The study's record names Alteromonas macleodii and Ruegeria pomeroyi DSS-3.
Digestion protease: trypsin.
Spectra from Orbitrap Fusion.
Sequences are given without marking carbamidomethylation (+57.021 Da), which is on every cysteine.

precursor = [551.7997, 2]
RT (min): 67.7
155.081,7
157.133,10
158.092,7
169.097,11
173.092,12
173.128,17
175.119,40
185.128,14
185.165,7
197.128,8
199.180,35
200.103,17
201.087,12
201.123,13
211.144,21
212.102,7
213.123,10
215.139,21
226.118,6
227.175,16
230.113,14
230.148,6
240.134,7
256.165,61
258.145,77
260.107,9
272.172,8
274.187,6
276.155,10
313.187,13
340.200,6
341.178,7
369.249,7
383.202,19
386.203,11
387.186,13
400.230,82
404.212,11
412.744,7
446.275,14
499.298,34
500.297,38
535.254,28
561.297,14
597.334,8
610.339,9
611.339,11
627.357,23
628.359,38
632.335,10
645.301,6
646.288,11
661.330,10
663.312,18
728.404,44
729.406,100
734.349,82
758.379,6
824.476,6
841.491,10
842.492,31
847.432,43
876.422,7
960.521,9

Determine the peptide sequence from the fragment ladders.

From precursor m/z 551.7997 and charge 2+, the neutral mass comes to 1101.585 Da.

y-ion series, C-terminus onward, starting at 19.018 (water plus a proton):
y2 276.155: +257.137 = a gap that could be E + K, or R + T
y3 404.212: +128.057 = Q
y4 535.254: +131.042 = M
y5 663.312: +128.058 = Q
y6 734.349: +71.037 = A
y7 847.432: +113.083 = L/I
y8 960.521: +113.089 = L/I
Final y -> MH+: 142.07 = a mass that would fit A + A

The b ladder begins at 1.007 (a proton) and is read from the N-terminus:
b? 256.165: +255.158 = a gap that could be R + V
b? 369.249: +113.084 = L/I

Partial sequence: [142.07]LLAQMQ[257.137]. I and L are not distinguished.

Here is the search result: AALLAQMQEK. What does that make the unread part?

The gap of 142.07 is AA, calculated 142.074.
The gap of 257.137 is EK, calculated 257.138.
Whole peptide: calculated 1101.585 Da, measured 1101.585.

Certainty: confident
Assigned peaks:
276.155,y2 +EK
404.212,y3 +Q
535.254,y4 +M
663.312,y5 +Q
734.349,y6 +A
847.432,y7 +L
960.521,y8 +L
256.165,b3 +AAL
369.249,b4 +L
258.145,y2-H2O
386.203,y3-H2O
387.186,y3-NH3
645.301,y5-H2O
646.288,y5-NH3
313.187,int. LAQ